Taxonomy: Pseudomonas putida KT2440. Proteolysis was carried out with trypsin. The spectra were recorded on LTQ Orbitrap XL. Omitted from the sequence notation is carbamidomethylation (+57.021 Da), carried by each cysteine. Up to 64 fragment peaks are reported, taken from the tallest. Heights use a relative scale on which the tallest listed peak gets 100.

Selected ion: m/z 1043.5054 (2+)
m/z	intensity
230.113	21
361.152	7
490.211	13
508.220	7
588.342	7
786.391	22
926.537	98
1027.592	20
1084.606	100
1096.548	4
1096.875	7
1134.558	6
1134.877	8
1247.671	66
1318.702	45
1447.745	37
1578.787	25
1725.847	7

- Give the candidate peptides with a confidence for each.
  SAAMFMEAYGTPQIQALTR
Assignment confidence: 99%
Could also be: none close

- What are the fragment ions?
  230.113 b3, 361.152 b4, 490.211 b5-H2O, 508.220 b5, 588.342 y5, 926.537 y8, 1027.592 y9, 1084.606 y10, 1247.671 y11, 1318.702 y12, 1447.745 y13, 1578.787 y14, 1725.847 y15

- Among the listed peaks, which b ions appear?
  b3, b4 and b5.

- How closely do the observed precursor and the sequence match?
  Since the calculated m/z is 1043.5084, the error works out to -2.9 ppm.

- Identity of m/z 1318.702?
  The ion y12 gives the peak at m/z 1318.702; it corresponds to the last 12 residues (AYGTPQIQALTR), charge 1+.